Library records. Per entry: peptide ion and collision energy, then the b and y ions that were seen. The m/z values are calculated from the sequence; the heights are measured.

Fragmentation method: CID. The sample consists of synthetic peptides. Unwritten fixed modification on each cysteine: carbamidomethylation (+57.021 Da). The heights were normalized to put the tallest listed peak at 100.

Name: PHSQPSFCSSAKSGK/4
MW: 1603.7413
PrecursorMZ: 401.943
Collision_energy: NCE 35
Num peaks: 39
118.063 1 b2^2
147.113 1 y1
161.579 1 b3^2
164.104 1 y5^3
193.115 1 y6^3
210.134 1 y4^2
222.126 1 y7^3
225.608 9 b4^2
235.119 13 b2
274.135 4 b5^2
275.469 1 y8^3
291.166 3 y3
317.651 36 b6^2
322.151 3 b3
324.492 9 y9^3
332.685 5 y7^2
353.503 8 y10^3
385.854 100 y11^3
391.185 3 b7^2
412.700 20 y8^2
419.261 2 y4
428.540 1 y12^3
438.868 1 b12^3
450.210 24 b4
471.200 1 b8^2
486.234 72 y9^2
486.886 55 b14^3
490.298 2 y5
503.237 2 y14^3
529.750 9 y10^2
547.262 1 b5
558.232 1 b10^2
577.330 2 y6
578.277 38 y11^2
634.294 2 b6
642.306 1 y12^2
664.362 2 y7
824.393 1 y8
941.393 1 b8

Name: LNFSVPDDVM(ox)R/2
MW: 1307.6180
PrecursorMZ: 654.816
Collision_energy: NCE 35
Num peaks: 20
228.134 3 b2
322.154 1 y2
326.142 1 y5^2
375.203 4 b3
421.223 2 y3
424.203 1 y7^2
462.235 2 b4
536.250 2 y4
541.253 4 y9^2
561.303 25 b5
598.274 1 y10^2
748.329 100 y6
773.383 1 b7
847.398 6 y7
888.410 1 b8
934.430 8 y8
987.478 1 b9
1081.498 5 y9
1134.514 1 b10
1195.541 1 y10

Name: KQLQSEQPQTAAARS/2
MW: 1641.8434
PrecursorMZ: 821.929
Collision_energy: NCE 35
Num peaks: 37
257.161 2 b2
262.151 2 y2
333.188 5 y3
370.245 7 b3
401.214 1 y8^2
404.225 11 y4
465.244 1 y9^2
470.248 1 b8^2
475.262 11 y5
498.303 3 b4
534.278 1 b9^2
573.281 1 y11^2
576.310 11 y6
585.336 3 b5
620.320 1 b11^2
637.310 1 y12^2
655.839 1 b12^2
691.357 1 b13^2
693.852 2 y13^2
704.369 5 y7
714.378 17 b6
757.882 12 y14^2
769.408 35 b14^2
801.421 100 y8
842.437 20 b7
929.480 45 y9
939.489 2 b8
1058.522 20 y10
1067.548 6 b9
1145.555 54 y11
1168.596 6 b10
1239.633 7 b11
1273.613 25 y12
1310.670 6 b12
1381.707 4 b13
1386.697 38 y13
1514.756 5 y14

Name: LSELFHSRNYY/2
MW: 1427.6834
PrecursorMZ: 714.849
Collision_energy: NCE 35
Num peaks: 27
201.123 1 b2
330.166 8 b3
345.145 4 y2
364.192 1 b6^2
420.193 4 y6^2
443.250 11 b4
459.187 6 y3
485.759 2 b8^2
493.728 6 y7^2
542.780 17 b9^2
550.270 14 y8^2
590.318 4 b5
614.791 13 y9^2
615.289 37 y4
624.312 100 b10^2
658.307 19 y10^2
702.321 33 y5
727.377 10 b6
814.409 6 b7
839.379 44 y6
970.510 7 b8
986.448 32 y7
1084.553 5 b9
1099.532 6 y8
1228.575 2 y9
1247.617 1 b10
1315.607 1 y10

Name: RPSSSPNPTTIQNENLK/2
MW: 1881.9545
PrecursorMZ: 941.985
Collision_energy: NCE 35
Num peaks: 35
341.193 2 b3
374.240 11 y3
412.206 1 b8^2
428.225 6 b4
503.282 12 y4
513.254 1 b10^2
515.257 17 b5
579.312 1 y10^2
612.310 1 b6
617.325 18 y5
636.333 1 y11^2
690.847 2 b13^2
726.353 68 b7
728.376 26 y13^2
745.384 17 y6
755.368 14 b14^2
771.892 3 y14^2
812.390 16 b15^2
823.406 10 b8
858.468 28 y7
924.453 100 b9
959.516 15 y8
1025.501 30 b10
1060.563 1 y9
1138.585 70 b11
1157.616 26 y10
1266.644 50 b12
1368.712 12 y12
1380.687 13 b13
1455.744 5 y13
1509.729 20 b14
1623.772 10 b15
1629.808 7 y15
1726.861 3 y16
1736.856 5 b16

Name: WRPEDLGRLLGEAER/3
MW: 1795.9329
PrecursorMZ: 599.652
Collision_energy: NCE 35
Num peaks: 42
172.097 1 b2^2
175.119 3 y1
188.103 1 y3^2
252.624 1 y4^2
281.135 1 y5^2
285.145 1 b4^2
304.162 1 y2
337.677 1 y6^2
343.188 11 b2
375.199 9 y3
394.219 1 y7^2
399.201 1 b6^2
427.711 1 b7^2
440.240 1 b3
472.270 1 y8^2
500.780 2 y9^2
504.241 1 y4
505.762 9 b8^2
557.322 100 y10^2
561.263 9 y5
562.304 5 b9^2
569.283 4 b4
614.836 7 y11^2
618.846 2 b10^2
647.357 2 b11^2
674.347 5 y6
679.357 1 y12^2
684.310 69 b5
711.878 18 b12^2
727.884 52 y13^2
747.397 5 b13^2
787.431 8 y7
805.934 1 y14^2
811.918 29 b14^2
854.416 1 b7
943.532 1 y8
1000.553 1 y9
1010.517 1 b8
1113.637 1 y10
1123.601 1 b9
1228.664 1 y11
1236.685 1 b10

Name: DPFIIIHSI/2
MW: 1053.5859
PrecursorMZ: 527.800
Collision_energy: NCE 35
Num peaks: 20
213.087 5 b2
219.134 7 y2
235.142 1 y4^2
291.684 1 y5^2
348.226 1 y6^2
356.193 15 y3
360.155 47 b3
418.737 5 b7^2
421.760 21 y7^2
462.253 16 b8^2
469.277 27 y4
470.287 13 y8^2
473.239 50 b4
582.361 100 y5
586.324 20 b5
695.445 29 y6
699.408 9 b6
836.466 11 b7
842.513 14 y7
923.499 3 b8

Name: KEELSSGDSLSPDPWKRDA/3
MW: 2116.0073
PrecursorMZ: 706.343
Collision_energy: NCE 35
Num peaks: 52
205.082 1 y2
245.143 1 y4^2
258.145 2 b2
294.155 1 b5^2
338.182 1 y5^2
361.183 5 y3
366.182 1 b7^2
386.709 57 y6^2
387.187 57 b3
423.696 1 b8^2
444.222 3 y7^2
467.212 2 b9^2
489.278 10 y4
492.749 24 y8^2
500.271 7 b4
523.754 1 b10^2
536.265 19 y9^2
567.270 5 b11^2
587.304 5 b5
592.807 4 y10^2
615.796 2 b12^2
636.323 37 y11^2
674.336 6 b6
675.357 10 y5
693.836 5 y12^2
722.347 3 y13^2
731.357 1 b7
765.863 7 y14^2
772.410 56 y6
809.379 34 y15^2
846.384 16 b8
865.921 27 y16^2
878.923 1 b16^2
887.437 5 y7
930.442 56 y17^2
933.416 11 b9
956.974 2 b17^2
984.490 33 y8
994.963 100 y18^2
1014.487 1 b18^2
1046.500 9 b10
1071.522 12 y9
1133.532 12 b11
1184.606 1 y10
1230.585 1 b12
1271.638 3 y11
1345.612 14 b13
1386.665 1 y12
1443.686 1 y13
1530.718 1 y14
1617.750 1 y15
1628.744 1 b15

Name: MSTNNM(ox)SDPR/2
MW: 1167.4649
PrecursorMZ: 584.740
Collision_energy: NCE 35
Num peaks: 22
175.119 3 y1
219.080 1 b2
272.172 96 y2
311.137 1 y5^2
320.127 1 b3
368.158 1 y6^2
387.199 2 y3
425.180 1 y7^2
434.170 1 b4
474.231 4 y4
475.703 11 y8^2
519.219 6 y9^2
548.213 5 b5
621.266 3 y5
695.249 2 b6
735.309 5 y6
782.281 1 b7
849.352 5 y7
897.308 100 b8
950.400 5 y8
994.360 1 b9
1037.432 2 y9

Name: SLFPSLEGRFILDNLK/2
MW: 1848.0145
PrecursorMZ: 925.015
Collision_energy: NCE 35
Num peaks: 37
260.197 1 y2
348.192 2 b3
374.240 25 y3
445.245 1 b4
489.267 8 y4
494.267 1 b9^2
509.806 1 y8^2
532.277 1 b5
538.317 1 y9^2
602.351 14 y5
624.343 1 b11^2
645.361 2 b6
659.380 2 y11^2
715.435 4 y6
738.398 7 b13^2
751.422 100 y13^2
774.403 4 b7
795.420 7 b14^2
824.956 54 y14^2
831.425 8 b8
851.962 14 b15^2
862.503 6 y7
881.499 7 y15^2
987.526 6 b9
1018.604 2 y8
1075.626 15 y9
1134.594 4 b10
1204.668 8 y10
1247.678 22 b11
1317.753 2 y11
1360.762 15 b12
1404.785 4 y12
1475.789 45 b13
1501.837 21 y13
1589.832 8 b14
1648.906 2 y14
1702.916 9 b15

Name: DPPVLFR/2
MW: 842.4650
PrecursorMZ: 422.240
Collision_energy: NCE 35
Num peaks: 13
175.119 1 y1
213.087 26 b2
267.674 1 y4^2
310.140 4 b3
316.200 54 y5^2
322.187 6 y2
364.726 12 y6^2
409.208 6 b4
435.271 11 y3
522.292 4 b5
534.340 7 y4
631.393 100 y5
669.361 1 b6

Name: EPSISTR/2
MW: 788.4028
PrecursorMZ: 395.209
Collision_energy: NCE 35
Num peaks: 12
175.119 20 y1
227.103 1 b2
276.167 8 y2
282.161 20 y5^2
314.135 1 b3
330.687 1 y6^2
363.199 100 y3
476.283 3 y4
514.251 1 b5
563.315 8 y5
615.298 1 b6
660.367 1 y6

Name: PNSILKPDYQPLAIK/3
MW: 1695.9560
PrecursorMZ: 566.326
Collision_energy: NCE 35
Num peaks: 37
212.103 21 b2
260.197 5 y2
271.189 3 y5^2
299.135 7 b3
327.203 1 b6^2
331.234 3 y3
335.218 1 y6^2
412.219 7 b4
416.750 4 y7^2
433.243 12 b8^2
444.318 2 y4
474.263 3 y8^2
514.774 4 b9^2
522.790 54 y9^2
525.303 10 b5
541.371 38 y5
578.803 4 b10^2
586.837 18 y10^2
627.330 2 b11^2
643.379 61 y11^2
653.398 12 b6
669.429 5 y6
683.872 1 b12^2
699.921 27 y12^2
719.390 6 b13^2
743.437 100 y13^2
750.451 1 b7
775.932 6 b14^2
800.459 87 y14^2
832.493 15 y7
865.478 1 b8
947.520 3 y8
1028.541 3 b9
1044.572 30 y9
1156.600 1 b10
1172.667 1 y10
1437.774 1 b13

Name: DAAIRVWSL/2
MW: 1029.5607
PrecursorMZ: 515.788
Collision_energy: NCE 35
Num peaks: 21
187.071 17 b2
219.134 53 y2
258.108 34 b3
264.150 1 b5^2
313.685 1 b6^2
371.193 21 b4
387.237 3 y6^2
405.213 25 y3
406.724 5 b7^2
422.756 31 y7^2
450.240 55 b8^2
458.274 2 y8^2
504.282 11 y4
527.294 21 b5
626.362 34 b6
660.383 62 y5
773.467 41 y6
812.441 100 b7
844.504 26 y7
899.473 28 b8
915.541 1 y8